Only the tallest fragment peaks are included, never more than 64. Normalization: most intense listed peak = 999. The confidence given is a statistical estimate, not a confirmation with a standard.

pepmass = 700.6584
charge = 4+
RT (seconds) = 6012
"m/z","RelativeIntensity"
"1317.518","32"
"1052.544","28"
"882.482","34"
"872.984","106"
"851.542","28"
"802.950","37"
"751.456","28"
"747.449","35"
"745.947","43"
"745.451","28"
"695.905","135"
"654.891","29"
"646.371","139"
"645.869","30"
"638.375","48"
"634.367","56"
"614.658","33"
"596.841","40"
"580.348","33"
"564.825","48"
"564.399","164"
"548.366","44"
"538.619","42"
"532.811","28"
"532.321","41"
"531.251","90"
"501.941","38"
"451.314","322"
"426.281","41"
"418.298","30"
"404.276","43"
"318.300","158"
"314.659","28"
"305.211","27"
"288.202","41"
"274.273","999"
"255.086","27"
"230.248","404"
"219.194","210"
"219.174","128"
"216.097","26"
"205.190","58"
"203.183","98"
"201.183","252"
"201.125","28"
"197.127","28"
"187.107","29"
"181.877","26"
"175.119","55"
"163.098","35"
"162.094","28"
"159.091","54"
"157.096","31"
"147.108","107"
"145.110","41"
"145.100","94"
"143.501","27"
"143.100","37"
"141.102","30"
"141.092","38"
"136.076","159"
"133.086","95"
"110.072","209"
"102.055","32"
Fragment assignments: y1 at 451.314, y2 at 564.399, b3 at 851.542, b3²⁺ at 426.281, b5²⁺ at 532.321, b6²⁺ at 596.841, b7²⁺ at 646.371, b8²⁺ at 695.905, b9²⁺ at 745.451, b10²⁺ at 802.950, y12-H2O²⁺ at 745.947, b12-H2O²⁺ at 872.984, imm E at 102.055, tag ion at 305.211
Candidate: (itraq8)-GGK(itraq8)PDEVVVDGTVSSTVLK(itraq8)
Match confidence: firm, 99%
Molecular formula: C102[13C]21H211N30[15N]3O39 | Mass error: -4.0 ppm | Bonds covered: 9 of 18 | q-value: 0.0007 | From protein: Collagen alpha-1(XIV) chain (COL14A1, Q05707) | Protein positions: 392-410

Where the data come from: The origin of the sample is Homo sapiens. The sample: material: uterosacral ligament connective tissue. Proteins were proteolysed with trypsin. Tandem mass spectra were obtained on Q Exactive.